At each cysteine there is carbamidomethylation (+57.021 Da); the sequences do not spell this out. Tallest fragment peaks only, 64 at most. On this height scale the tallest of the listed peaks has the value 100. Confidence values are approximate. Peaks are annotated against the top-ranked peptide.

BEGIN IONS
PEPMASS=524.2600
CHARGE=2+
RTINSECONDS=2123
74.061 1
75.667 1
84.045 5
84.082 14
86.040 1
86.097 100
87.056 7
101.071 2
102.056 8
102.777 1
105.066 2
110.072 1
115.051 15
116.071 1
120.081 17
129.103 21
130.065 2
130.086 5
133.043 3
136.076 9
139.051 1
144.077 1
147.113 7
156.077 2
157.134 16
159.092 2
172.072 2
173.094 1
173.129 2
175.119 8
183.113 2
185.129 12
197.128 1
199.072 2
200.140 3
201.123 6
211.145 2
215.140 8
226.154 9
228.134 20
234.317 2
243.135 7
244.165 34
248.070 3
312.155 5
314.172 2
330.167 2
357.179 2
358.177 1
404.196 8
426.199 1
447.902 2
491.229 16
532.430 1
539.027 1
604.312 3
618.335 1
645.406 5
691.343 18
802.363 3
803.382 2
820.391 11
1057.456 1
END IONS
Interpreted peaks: 84.045 (E-H2O immonium); 84.082 (K-NH3 immonium); 86.097 (L/I immonium); 87.056 (a1); 102.056 (E immonium); 115.051 (b1); 129.103 (y1-H2O); 130.086 (y1-NH3); 133.043 (C(cam) immonium); 147.113 (y1); 173.129 (internal SL-CO); 183.113 (internal SL-H2O); 200.140 (a2); 201.123 (internal SL); 215.140 (internal LE-CO); 226.154 (y2-H2O); 228.134 (b2); 243.135 (internal LE); 244.165 (y2); 248.070 (internal SC); 312.155 (internal LES-H2O); 330.167 (internal LES); 357.179 (b3); 404.196 (y3); 426.199 (b4-H2O); 491.229 (y4); 604.312 (y5); 691.343 (y6); 820.391 (y7)
Peptide matches:
  (+43.01)-ALESLSCPK (very strong, 99%)
Modified residues: carbamylation on the N-terminus; Theoretical neutral mass: 1046.5066 Da; From protein: GDH/6PGL endoplasmic bifunctional protein (H6PD, O95479); Location: 80-88; Observed mass: 1046.505 Da; Residues whose order the peaks leave open: none

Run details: Organism(s): Homo sapiens. Conditions of this sample: material: lung tissue; clinical group: lung squamous cell carcinoma tumor; method: label-free LC-MS/MS, Q Exactive, basic reversed-phase fractionation; fraction: bRPLC fraction 10. The digestion used trypsin. Peptides were fragmented with HCD.